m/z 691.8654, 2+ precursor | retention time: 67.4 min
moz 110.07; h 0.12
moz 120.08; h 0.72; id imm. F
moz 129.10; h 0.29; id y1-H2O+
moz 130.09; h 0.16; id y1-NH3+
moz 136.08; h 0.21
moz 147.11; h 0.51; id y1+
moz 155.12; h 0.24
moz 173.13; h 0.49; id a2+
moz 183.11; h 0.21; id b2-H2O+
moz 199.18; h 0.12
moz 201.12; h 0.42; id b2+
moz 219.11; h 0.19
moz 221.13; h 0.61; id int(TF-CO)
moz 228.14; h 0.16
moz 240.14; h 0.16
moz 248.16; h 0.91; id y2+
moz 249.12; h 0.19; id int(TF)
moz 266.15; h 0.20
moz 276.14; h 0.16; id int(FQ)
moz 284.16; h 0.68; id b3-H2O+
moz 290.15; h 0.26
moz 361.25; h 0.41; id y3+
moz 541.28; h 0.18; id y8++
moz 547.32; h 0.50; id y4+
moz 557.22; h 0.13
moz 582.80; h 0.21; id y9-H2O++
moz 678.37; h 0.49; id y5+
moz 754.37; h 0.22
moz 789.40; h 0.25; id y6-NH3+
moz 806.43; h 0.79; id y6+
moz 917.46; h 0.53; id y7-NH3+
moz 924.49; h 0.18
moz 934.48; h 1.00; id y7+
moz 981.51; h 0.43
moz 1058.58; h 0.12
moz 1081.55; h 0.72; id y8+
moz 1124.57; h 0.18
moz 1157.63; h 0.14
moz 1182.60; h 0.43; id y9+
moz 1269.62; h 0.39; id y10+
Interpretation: LSTFQQMWITK, 0.90
Mods: none; Molecular formula: C64H99N15O17S; Monoisotopic mass: 1381.7064 Da; Error: +7.1 ppm; Bond coverage: 10 of 10; Protein's organism: Mus musculus; Cleavage: one end was not made by the enzyme; Residues whose order the peaks leave open: none

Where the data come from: Origin (species): Mus musculus. Recorded for this sample: material: primary myoblasts; genotype: floxed control (Tnf flox); time: 2 days differentiation; extract: cytoplasmic protein fraction. Peptides were produced with trypsin as the protease. Spectra were acquired by HCD fragmentation; the instrument was Orbitrap Exploris 480.